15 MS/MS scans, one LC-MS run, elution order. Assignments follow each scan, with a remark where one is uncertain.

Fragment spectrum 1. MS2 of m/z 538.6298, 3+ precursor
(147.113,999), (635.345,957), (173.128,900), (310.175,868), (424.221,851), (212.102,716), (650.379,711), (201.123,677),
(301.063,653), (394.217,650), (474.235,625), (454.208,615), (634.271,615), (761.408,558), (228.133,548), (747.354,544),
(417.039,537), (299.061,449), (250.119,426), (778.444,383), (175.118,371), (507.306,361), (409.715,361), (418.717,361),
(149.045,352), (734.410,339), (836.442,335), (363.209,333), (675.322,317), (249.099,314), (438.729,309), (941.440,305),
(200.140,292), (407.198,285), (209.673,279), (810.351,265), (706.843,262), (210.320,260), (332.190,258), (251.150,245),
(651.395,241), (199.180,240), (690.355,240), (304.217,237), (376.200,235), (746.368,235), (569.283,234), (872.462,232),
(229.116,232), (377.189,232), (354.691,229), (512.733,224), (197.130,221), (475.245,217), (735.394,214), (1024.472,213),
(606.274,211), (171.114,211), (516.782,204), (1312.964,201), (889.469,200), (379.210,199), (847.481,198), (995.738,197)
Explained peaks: 147.113 [y1]; 228.133 [internal LGG]; 310.175 [y2]; 354.691 [b7++]; 377.189 [b3-NH3]; 379.210 [internal QHL]; 394.217 [b3]; 407.198 [y3-NH3]; 409.715 [b8-H2O++]; 418.717 [b8++]; 424.221 [y3]; 474.235 [b9-NH3++]; 507.306 [b4]; 516.782 [y9-H2O++]; 650.379 [y5]; 690.355 [b7-H2O]; 761.408 [y6-NH3]; 778.444 [y6]; 836.442 [b8]; 889.469 [y7-NH3]
Possible sequences:
1. KQHLGGSQQLLNYK, probability 0.99
Mods: none; Formula: C71H116N22O21; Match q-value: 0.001; Neutral mass: 1612.868 Da; Order not shown by the fragments: K1-H3, G5-S7

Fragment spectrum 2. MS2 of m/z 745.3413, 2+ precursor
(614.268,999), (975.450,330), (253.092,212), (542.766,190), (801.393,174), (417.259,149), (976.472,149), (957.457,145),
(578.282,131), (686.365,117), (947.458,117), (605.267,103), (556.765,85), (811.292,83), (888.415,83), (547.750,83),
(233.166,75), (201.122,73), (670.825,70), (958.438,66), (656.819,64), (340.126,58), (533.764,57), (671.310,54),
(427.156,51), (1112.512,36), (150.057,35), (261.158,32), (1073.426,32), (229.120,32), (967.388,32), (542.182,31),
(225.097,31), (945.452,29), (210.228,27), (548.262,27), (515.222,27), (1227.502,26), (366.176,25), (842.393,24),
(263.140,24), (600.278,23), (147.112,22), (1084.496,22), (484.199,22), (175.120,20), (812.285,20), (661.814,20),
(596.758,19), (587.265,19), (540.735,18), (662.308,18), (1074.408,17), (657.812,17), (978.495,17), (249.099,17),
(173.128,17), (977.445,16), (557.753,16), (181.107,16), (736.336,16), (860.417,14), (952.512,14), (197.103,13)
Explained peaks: 150.057 [y1]; 197.103 [internal SH-CO]; 201.122 [internal DL-CO]; 225.097 [internal SH]; 229.120 [internal DL]; 233.166 [a2]; 253.092 [internal HD]; 261.158 [b2]; 263.140 [y2]; 340.126 [internal SHD]; 366.176 [internal HDL]; 417.259 [b3]; 427.156 [internal DSSH]; 515.222 [y4]; 547.750 [b10-H2O++]; 556.765 [b10++]; 605.267 [b11-H2O++]; 614.268 [b11++]; 661.814 [b12-H2O++]; 662.308 [b12-NH3++]; 670.825 [b12++]; 686.365 [b6]; 736.336 [precursor-H2O++]; 801.393 [b7]; 860.417 [a8]; 888.415 [b8]; 947.458 [a9]; 957.457 [b9-H2O]; 958.438 [b9-NH3]; 975.450 [b9]; 1073.426 [y10]; 1112.512 [b10]
Possible sequences:
1. FLRPGDDSSHDLM, probability 0.99
Mods: none; Formula: C63H96N18O22S; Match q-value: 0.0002; Neutral mass: 1488.668 Da; Order not shown by the fragments: F1-L2, P4-D6

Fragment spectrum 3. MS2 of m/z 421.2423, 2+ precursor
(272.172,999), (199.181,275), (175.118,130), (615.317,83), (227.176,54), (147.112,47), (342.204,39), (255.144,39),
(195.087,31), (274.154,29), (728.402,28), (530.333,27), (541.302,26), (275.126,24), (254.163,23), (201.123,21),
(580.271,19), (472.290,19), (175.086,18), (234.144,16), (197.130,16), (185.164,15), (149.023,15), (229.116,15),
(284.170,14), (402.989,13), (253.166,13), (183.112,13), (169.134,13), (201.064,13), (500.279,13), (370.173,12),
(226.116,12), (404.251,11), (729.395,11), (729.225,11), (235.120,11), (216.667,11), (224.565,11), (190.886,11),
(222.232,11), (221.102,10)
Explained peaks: 175.118 [y1]; 199.181 [a2]; 227.176 [b2]; 254.163 [y2-H2O]; 255.144 [y2-NH3]; 272.172 [y2]; 342.204 [b3]; 370.173 [y3-NH3]; 500.279 [y4]; 615.317 [y5]; 728.402 [y6]
Possible sequences:
1. LLDLDPR, probability 0.95
Mods: none; Formula: C37H64N10O12; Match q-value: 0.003; Neutral mass: 840.470 Da; Order not shown by the fragments: L4-D5

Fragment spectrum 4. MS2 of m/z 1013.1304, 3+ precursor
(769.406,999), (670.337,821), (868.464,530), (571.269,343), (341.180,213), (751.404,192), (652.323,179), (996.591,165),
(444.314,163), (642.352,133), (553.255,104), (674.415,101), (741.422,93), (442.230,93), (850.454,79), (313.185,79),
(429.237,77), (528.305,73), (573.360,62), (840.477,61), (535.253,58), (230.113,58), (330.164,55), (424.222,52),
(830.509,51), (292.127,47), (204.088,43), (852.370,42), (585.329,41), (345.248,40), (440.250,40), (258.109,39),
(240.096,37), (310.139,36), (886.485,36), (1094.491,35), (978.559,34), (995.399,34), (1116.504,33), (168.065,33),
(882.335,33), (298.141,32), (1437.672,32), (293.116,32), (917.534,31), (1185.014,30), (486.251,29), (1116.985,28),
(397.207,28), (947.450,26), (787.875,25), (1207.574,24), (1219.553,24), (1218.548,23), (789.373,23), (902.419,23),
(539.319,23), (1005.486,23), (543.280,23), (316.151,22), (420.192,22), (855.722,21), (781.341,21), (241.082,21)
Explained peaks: 230.113 [a2]; 240.096 [b2-H2O]; 241.082 [b2-NH3]; 258.109 [b2]; 292.127 [y2-H2O]; 293.116 [y2-NH3]; 310.139 [y2]; 652.323 [y5]; 852.370 [b15-NH3++]; 882.335 [b8-NH3]; 995.399 [b9-NH3]; 1094.491 [b10-NH3]; 1116.504 [b20-NH3++]; 1185.014 [b21-NH3++]; 1207.574 [b11-NH3]; 1218.548 [y10]; 1219.553 [y10 M+1]; 1437.672 [b13-NH3]
Possible sequences:
1. QESSESHNIVITEHEVAQDDHLTQQY, probability 0.60
2. none of these, probability 0.40
Neutral mass: 3036.369 Da

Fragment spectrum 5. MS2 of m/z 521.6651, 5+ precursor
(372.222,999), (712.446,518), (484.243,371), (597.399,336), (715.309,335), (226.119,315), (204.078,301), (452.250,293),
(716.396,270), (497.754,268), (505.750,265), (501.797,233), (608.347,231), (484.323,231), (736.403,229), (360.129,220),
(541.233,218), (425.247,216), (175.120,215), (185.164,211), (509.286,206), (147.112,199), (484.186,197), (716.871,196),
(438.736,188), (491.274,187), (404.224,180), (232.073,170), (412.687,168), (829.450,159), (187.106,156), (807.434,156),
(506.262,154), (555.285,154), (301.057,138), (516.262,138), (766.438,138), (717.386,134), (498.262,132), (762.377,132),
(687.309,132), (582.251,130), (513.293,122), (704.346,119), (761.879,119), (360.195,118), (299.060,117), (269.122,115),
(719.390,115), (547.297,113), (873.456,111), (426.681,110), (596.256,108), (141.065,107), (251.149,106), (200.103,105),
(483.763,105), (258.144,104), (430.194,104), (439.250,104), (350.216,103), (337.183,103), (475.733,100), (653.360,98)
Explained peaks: none made
Possible sequences: no reliable match
Neutral mass: 2603.289 Da

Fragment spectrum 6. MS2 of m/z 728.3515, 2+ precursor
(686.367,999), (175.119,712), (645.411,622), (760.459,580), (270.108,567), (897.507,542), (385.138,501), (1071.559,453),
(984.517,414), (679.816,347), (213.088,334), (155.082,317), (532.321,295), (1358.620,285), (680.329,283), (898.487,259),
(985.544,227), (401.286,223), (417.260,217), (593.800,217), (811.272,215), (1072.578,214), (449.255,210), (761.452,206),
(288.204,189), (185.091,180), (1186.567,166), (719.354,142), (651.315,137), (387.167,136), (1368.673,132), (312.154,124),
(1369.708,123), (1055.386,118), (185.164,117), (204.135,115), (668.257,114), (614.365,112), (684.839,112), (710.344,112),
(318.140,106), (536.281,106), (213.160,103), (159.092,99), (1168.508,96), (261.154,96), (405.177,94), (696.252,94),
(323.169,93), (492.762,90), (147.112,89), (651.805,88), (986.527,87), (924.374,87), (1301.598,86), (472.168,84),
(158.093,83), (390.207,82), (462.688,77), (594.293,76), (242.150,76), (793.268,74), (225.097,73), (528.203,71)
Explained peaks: 155.082 [b2]; 158.093 [y1-NH3]; 175.119 [y1]; 225.097 [internal SH]; 270.108 [b3]; 288.204 [y2]; 385.138 [b4]; 401.286 [y3]; 449.255 [y7++]; 462.688 [b9++]; 472.168 [b5]; 492.762 [y8++]; 528.203 [b10++]; 532.321 [y4]; 536.281 [y9++]; 593.800 [y10++]; 645.411 [y5]; 651.315 [y11++]; 668.257 [a7]; 679.816 [y12++]; 696.252 [b7]; 719.354 [precursor-H2O++]; 793.268 [b8-H2O]; 811.272 [b8]; 897.507 [y7]; 924.374 [b9]; 984.517 [y8]; 1071.559 [y9]; 1168.508 [b11]; 1186.567 [y10]; 1301.598 [y11]; 1358.620 [y12]
Possible sequences:
1. PGDDSSHDLMLLR, probability 0.99
Mods: none; Formula: C60H98N18O22S; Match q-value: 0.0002; Neutral mass: 1454.688 Da; Order not shown by the fragments: none

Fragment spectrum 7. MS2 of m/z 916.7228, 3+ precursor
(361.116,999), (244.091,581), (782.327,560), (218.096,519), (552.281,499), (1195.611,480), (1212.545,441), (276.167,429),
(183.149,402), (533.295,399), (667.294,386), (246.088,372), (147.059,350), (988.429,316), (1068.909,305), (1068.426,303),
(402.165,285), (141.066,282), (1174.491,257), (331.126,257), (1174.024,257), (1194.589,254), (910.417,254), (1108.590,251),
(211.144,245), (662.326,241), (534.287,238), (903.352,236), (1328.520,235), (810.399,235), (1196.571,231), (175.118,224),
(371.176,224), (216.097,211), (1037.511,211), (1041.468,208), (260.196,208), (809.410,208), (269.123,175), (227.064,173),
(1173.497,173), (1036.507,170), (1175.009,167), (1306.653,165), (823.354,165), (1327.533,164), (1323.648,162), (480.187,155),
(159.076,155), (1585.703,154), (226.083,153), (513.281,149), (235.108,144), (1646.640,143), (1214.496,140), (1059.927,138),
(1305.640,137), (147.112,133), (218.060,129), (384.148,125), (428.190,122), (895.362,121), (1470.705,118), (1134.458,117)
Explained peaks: 141.066 [b2-H2O]; 159.076 [b2]; 175.118 [y1]; 269.123 [b3-H2O]; 276.167 [y2]; 331.126 [internal SQD]; 371.176 [internal PLC[Carbamidomethyl]]; 384.148 [b4-H2O]; 402.165 [b4]; 552.281 [y4]; 667.294 [y5]; 782.327 [y6]; 823.354 [y14++]; 903.352 [y15++]; 910.417 [y7]; 988.429 [y17++]; 1041.468 [y8]; 1059.927 [y18-NH3++]; 1068.426 [y18++]; 1173.497 [y20++]; 1212.545 [y10]; 1327.533 [y11]
Possible sequences:
1. ASQDPLC[Carbamidomethyl]GLC[Carbamidomethyl]GNFN[Deamidated]GNMKDDFETR isolated at M+1, probability 0.80
2. ASQDPLC[Carbamidomethyl]GLC[Carbamidomethyl]GN[Deamidated]FNGNMKDDFETR isolated at M+1, probability 0.10
Neutral mass: 2747.147 Da (M+1 peak)

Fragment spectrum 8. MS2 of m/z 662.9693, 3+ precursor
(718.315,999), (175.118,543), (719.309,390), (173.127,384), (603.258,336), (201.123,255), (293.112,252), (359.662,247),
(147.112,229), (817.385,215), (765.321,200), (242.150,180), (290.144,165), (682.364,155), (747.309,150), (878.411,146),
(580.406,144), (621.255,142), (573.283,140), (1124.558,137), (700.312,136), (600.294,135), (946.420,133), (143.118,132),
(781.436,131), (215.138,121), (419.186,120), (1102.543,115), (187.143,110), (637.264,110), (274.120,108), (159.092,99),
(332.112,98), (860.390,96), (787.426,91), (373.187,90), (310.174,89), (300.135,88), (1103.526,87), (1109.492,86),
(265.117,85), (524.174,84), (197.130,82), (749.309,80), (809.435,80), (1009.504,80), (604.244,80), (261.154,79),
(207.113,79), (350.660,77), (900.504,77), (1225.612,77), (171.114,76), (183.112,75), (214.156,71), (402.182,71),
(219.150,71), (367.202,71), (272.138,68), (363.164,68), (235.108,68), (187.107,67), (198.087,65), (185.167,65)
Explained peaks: 159.092 [immonium W]; 175.118 [y1]; 197.130 [internal VP]; 207.113 [internal SF-CO]; 214.156 [a2]; 235.108 [internal SF]; 242.150 [b2]; 265.117 [internal YE-CO]; 272.138 [y2-H2O]; 274.120 [internal LC[Carbamidomethyl]]; 290.144 [y2]; 293.112 [internal YE]; 300.135 [internal PW[Oxidation]]; 350.660 [y5-H2O++]; 359.662 [y5++]; 402.182 [b3]; 419.186 [y3]; 603.258 [y4-H2O]; 604.244 [y4-NH3]; 621.255 [y4]; 700.312 [y5-H2O]; 718.315 [y5]; 747.309 [b6-H2O]; 765.321 [b6]; 817.385 [y6]; 860.390 [b7-H2O]; 878.411 [b7]; 946.420 [y7]; 1109.492 [y8]
Possible sequences:
1. QLC[Carbamidomethyl]SFEIYEVPW[Oxidation]EDR, probability 0.75
2. none of these, probability 0.25
Neutral mass: 1985.886 Da

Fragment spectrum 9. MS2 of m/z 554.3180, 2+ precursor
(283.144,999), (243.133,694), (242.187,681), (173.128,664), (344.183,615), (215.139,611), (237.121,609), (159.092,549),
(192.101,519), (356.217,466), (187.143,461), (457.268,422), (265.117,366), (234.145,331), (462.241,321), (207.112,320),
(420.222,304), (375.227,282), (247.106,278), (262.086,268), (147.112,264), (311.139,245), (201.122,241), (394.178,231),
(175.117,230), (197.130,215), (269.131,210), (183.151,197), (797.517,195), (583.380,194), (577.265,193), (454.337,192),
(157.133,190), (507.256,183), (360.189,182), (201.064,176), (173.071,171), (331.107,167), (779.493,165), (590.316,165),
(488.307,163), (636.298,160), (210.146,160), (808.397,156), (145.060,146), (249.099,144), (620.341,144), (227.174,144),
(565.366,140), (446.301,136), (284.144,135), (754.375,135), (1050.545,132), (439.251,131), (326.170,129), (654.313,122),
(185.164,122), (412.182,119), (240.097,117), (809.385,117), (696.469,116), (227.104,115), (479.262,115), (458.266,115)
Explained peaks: 237.121 [a2]; 247.106 [b2-H2O]; 265.117 [b2]; 360.189 [b3-H2O]; 375.227 [y3]; 488.307 [y4]; 583.380 [y5-H2O]; 620.341 [b5]
Possible sequences:
1. YTIEILKVE, probability 0.35
2. none of these, probability 0.65
Neutral mass: 1106.621 Da

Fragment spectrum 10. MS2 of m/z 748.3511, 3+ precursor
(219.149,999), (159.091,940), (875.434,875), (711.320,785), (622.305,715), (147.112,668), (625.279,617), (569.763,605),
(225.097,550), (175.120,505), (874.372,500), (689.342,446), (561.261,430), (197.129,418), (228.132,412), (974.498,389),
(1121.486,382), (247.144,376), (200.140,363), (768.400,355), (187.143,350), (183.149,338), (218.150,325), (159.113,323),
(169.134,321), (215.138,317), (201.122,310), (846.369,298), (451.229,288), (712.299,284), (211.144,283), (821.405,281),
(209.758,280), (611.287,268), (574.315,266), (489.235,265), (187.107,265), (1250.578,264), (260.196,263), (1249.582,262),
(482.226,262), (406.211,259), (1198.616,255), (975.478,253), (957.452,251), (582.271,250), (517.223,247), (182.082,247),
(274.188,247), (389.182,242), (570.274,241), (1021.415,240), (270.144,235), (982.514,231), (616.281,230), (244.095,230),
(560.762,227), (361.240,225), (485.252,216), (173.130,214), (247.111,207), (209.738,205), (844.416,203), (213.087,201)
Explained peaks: 147.112 [y1]; 159.091 [immonium W]; 200.140 [y2-H2O]; 201.122 [y2-NH3]; 218.150 [y2]; 219.149 [a2]; 247.144 [b2]; 451.229 [internal PPAAN]; 561.261 [y9++]; 574.315 [y5]; 582.271 [internal PPAANM]; 689.342 [y6]; 875.434 [y7]; 957.452 [b9]; 974.498 [y8]
Possible sequences:
1. VFPPAANMEYM[Oxidation]VWDENLAK isolated at M+2, probability 0.95
Mods: oxidation on M11; Formula: C102H149N23O30S2; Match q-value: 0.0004; Neutral mass: 2242.031 Da (M+2 peak); Order not shown by the fragments: V1-F2, P3-E9, E15-L17

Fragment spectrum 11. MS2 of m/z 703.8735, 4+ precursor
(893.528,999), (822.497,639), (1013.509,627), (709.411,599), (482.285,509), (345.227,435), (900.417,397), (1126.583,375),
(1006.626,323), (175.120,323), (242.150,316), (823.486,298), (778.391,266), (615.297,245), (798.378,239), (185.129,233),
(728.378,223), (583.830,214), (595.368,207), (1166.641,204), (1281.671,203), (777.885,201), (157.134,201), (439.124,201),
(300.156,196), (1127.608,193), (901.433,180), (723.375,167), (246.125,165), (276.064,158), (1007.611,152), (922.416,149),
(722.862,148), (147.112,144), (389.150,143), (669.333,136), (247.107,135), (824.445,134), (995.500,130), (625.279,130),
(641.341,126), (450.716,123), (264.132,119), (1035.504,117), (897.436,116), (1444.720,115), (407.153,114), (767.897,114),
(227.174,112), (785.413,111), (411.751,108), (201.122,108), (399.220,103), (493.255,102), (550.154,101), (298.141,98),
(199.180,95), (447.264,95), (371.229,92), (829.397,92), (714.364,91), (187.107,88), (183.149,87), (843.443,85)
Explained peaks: 157.134 [a2]; 175.120 [y1]; 185.129 [b2]; 199.180 [internal LL-CO]; 227.174 [internal LL]; 242.150 [internal LQ]; 276.064 [internal DC[Carbamidomethyl]]; 300.156 [b3]; 345.227 [y3]; 371.229 [a4]; 389.150 [internal DC[Carbamidomethyl]L]; 399.220 [b4]; 407.153 [internal QYD]; 411.751 [y7++]; 447.264 [y8++]; 450.716 [b8++]; 482.285 [y4]; 583.830 [y10++]; 595.368 [y5]; 641.341 [y11++]; 709.411 [y6]; 714.364 [y12-NH3++]; 722.862 [y12++]; 777.885 [y13-H2O++]; 778.391 [y13-NH3++]; 785.413 [b7]; 822.497 [y7]; 843.443 [y14++]; 893.528 [y8]; 900.417 [b8]; 995.500 [b17++]; 1006.626 [y9]; 1013.509 [b9]; 1126.583 [b10]; 1166.641 [y10]; 1281.671 [y11]; 1444.720 [y12]
Possible sequences:
1. IADVKEEDLLLQYDC[Carbamidomethyl]LALNLHGLR isolated at M+1, probability 0.99
Mods: carbamidomethylation on C15; Formula: C124H203N33O39S; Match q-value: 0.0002; Neutral mass: 2811.465 Da (M+1 peak); Order not shown by the fragments: I1-A2, K5-E7, L11-Q12, G22-L23

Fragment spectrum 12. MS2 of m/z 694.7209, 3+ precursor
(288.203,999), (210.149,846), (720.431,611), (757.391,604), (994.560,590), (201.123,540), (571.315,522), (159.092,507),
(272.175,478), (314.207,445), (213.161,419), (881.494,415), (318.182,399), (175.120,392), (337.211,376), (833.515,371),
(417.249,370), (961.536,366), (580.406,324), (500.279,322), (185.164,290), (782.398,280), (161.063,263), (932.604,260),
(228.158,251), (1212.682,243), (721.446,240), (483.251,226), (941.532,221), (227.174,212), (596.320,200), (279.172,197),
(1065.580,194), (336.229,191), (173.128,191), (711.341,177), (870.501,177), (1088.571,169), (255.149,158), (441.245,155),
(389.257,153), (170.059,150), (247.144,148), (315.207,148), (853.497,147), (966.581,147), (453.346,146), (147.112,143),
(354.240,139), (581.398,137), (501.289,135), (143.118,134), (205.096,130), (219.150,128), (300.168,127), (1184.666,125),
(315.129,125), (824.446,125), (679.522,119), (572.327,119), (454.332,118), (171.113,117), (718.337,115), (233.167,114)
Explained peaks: 159.092 [immonium W]; 175.120 [y1]; 288.203 [y2]; 417.249 [internal GVLF]; 441.245 [b9++]; 483.251 [y4-NH3]; 500.279 [y4]; 571.315 [y5]; 757.391 [y6]; 881.494 [b9]; 941.532 [y8]; 994.560 [b10]; 1088.571 [y9]; 1184.666 [y10-NH3]; 1212.682 [b12]
Possible sequences:
1. IRPAADTGVLFALWAPDLR, probability 0.99
Mods: none; Formula: C97H152N26O25; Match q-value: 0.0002; Neutral mass: 2081.141 Da; Order not shown by the fragments: I1-V9, P16-D17

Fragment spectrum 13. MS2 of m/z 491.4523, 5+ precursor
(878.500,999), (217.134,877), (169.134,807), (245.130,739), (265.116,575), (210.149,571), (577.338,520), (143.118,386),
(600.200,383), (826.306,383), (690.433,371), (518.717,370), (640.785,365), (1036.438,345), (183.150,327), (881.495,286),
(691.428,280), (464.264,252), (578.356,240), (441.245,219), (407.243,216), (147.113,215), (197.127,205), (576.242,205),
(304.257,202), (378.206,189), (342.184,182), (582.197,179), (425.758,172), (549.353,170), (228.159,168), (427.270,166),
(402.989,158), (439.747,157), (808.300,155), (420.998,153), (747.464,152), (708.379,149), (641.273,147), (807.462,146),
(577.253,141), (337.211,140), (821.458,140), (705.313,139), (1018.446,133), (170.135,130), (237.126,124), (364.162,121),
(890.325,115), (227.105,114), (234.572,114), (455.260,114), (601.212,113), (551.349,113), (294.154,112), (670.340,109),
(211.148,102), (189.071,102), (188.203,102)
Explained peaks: 143.118 [a2]; 147.113 [y1]; 294.154 [internal VHG]; 342.184 [internal PFP]; 364.162 [y3]; 407.243 [b4]; 439.747 [b9++]; 464.264 [b5]; 518.717 [y9++]; 549.353 [a6]; 577.338 [b6]; 582.197 [y5-H2O]; 600.200 [y5]; 640.785 [y11++]; 690.433 [b7]; 808.300 [y7-H2O]; 821.458 [b8]; 826.306 [y7]; 878.500 [b9]; 1036.438 [y9]
Possible sequences:
1. AVVHGILMGVPVPFPIPEPDGC[Carbamidomethyl]K and an aluminium ion in place of three protons (+23.958 Da), position not fixed by the fragments, probability 0.90
Neutral mass: 2452.225 Da

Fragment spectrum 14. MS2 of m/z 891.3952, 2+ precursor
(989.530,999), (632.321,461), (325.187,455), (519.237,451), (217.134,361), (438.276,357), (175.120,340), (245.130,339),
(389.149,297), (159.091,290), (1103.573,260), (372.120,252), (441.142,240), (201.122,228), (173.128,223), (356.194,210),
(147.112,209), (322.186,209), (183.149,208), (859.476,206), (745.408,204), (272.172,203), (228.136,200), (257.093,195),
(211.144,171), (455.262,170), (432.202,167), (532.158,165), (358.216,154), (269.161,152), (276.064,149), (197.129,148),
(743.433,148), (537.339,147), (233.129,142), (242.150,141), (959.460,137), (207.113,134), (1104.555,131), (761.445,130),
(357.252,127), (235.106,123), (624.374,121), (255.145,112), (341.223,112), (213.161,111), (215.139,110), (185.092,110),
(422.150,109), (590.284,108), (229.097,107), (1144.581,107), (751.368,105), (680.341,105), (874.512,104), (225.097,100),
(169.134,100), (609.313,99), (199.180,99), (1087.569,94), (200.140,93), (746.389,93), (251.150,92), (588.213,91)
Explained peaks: 175.120 [y1]; 229.097 [a2]; 255.145 [y2-NH3]; 257.093 [b2]; 272.172 [y2]; 358.216 [internal PFL]; 372.120 [b3]; 389.149 [internal LDC[Carbamidomethyl]]; 422.150 [internal C[Carbamidomethyl]FN]; 432.202 [y3]; 519.237 [y4]; 532.158 [b4]; 632.321 [y5]; 745.408 [y6]; 989.530 [y8]; 1103.573 [y9]
Possible sequences:
1. C[Pyro-carbamidomethyl]LDC[Carbamidomethyl]FNPFLLSC[Carbamidomethyl]PR, probability 0.75
2. none of these, probability 0.25
Neutral mass: 1780.776 Da

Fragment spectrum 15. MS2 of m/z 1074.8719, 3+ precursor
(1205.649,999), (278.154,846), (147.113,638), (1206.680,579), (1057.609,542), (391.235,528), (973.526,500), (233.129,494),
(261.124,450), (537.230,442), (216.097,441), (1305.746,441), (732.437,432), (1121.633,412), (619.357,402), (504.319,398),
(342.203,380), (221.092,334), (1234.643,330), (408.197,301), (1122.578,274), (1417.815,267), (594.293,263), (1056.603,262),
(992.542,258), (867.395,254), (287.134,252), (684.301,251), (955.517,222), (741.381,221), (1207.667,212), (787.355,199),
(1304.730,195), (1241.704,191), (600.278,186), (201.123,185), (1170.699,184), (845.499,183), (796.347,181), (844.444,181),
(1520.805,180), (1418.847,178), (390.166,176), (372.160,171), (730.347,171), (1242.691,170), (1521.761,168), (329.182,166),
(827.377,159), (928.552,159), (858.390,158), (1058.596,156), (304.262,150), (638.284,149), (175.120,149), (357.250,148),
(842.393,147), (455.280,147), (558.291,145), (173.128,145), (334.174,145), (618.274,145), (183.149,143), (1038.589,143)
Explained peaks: 147.113 [y1]; 221.092 [b2]; 261.124 [y2-NH3]; 278.154 [y2]; 287.134 [internal SQA]; 329.182 [internal TNI]; 334.174 [b3]; 342.203 [internal LLD]; 391.235 [y3]; 504.319 [y4]; 594.293 [b5]; 619.357 [y5]; 638.284 [internal PYFET]; 732.437 [y6]; 928.552 [y8-CH4SO]; 992.542 [y8]; 1520.805 [y13]
Possible sequences:
1. YGIPYFETSAANGTNISQAIEM[Oxidation]LLDLIMK isolated at M+3, probability 0.50
2. YGIPYFETSAAN[Deamidated]GTNISQAIEM[Oxidation]LLDLIMK isolated at M+2, probability 0.35
3. YGIPYFETSAANGTN[Deamidated]ISQAIEM[Oxidation]LLDLIMK isolated at M+2, probability 0.05
Neutral mass: 3221.594 Da (M+3 peak)

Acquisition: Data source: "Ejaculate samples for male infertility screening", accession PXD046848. Material from Homo sapiens was analysed. The study compares the proteome of whole ejaculate with the proteomes of seminal plasma and spermatozoa separated from the same ejaculate. The aim is to judge whether ejaculate can serve as a simple specimen for protein markers of male fertility. Semen came from three healthy normozoospermic fertile donors; each fraction was measured by label-free shotgun proteomics with technical replicate injections. Sample conditions: material: seminal plasma; clinical group: healthy normozoospermic fertile. The enzyme used for digestion was trypsin. The instrument was Q Exactive HF.